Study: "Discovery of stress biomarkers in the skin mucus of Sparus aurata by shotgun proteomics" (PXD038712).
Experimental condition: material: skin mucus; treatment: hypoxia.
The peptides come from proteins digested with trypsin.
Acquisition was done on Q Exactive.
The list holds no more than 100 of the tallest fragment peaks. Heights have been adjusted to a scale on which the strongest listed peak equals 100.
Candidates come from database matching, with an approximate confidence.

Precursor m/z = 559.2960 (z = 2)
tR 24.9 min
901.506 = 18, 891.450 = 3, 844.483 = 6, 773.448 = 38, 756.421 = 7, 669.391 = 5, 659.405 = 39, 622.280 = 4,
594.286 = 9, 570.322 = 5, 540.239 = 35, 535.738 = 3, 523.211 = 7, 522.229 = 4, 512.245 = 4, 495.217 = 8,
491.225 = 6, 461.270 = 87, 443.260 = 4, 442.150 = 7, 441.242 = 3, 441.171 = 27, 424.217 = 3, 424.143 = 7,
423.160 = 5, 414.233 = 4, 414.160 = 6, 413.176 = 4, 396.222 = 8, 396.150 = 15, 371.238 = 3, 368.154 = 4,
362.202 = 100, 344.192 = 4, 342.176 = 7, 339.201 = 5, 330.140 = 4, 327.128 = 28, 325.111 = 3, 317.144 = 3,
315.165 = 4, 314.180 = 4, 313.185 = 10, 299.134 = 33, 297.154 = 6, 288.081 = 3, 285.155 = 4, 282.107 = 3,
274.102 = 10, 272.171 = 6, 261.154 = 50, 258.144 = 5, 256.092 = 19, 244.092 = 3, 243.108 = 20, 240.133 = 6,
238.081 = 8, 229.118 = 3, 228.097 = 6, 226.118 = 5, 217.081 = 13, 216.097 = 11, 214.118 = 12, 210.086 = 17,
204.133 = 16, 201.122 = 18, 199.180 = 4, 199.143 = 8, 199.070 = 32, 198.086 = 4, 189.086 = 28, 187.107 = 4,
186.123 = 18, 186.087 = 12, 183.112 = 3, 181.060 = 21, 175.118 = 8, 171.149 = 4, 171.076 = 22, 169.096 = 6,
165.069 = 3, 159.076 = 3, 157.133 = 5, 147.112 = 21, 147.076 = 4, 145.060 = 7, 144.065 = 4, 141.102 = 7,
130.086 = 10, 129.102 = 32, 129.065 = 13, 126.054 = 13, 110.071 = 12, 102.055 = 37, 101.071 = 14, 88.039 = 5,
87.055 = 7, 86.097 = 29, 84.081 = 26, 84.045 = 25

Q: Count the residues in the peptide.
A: Peptide length = 12 residues.

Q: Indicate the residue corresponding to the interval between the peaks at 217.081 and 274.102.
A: The spacing of 57.021 matches glycine (G), whose residue mass is 57.021.

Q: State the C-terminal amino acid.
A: K, lysine.

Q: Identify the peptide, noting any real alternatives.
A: ESGANVVVTGGK 99%

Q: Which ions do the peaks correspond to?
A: immonium E-H2O 84.05, immonium K-NH3 84.08, immonium N 87.06, internal GA-CO 101.07, a1 102.06, internal GA 129.07, y1-H2O 129.10, y1-NH3 130.09, internal SG 145.06, y1 147.11, internal TG 159.08, internal VV-CO 171.15, internal VT-H2O 183.11, internal AN 186.09, y2-H2O 186.12, y2-NH3 187.11, a2 189.09, internal SGA-H2O 198.09, b2-H2O 199.07, internal VV 199.14, internal VT 201.12, y2 204.13, internal NV 214.12, internal SGA 216.10, b2 217.08, internal VTG-H2O 240.13, internal GAN 243.11, b3-H2O 256.09, internal VTG 258.14, y3 261.15, b3 274.10, internal ANV 285.16, internal NVV 313.19, internal VTGG 315.17, b4-H2O 327.13, internal SGAN 330.14, internal GANV 342.18, y4-H2O 344.19, y4 362.20, y9-NH3^2 414.23, b5-H2O 441.17, b5-NH3 442.15, y5-H2O 443.26, y5 461.27, b6-H2O 540.24, y7 659.41, y8-NH3 756.42, y8 773.45, y9 844.48, y10 901.51

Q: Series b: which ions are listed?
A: b2 and b3.

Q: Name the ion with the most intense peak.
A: That peak, m/z 362.202, is y4: the last 4 residues (TGGK), charge 1+.

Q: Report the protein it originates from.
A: T-complex protein 1 subunit theta (CCT8, A0A671WRU4), residues 285 to 296.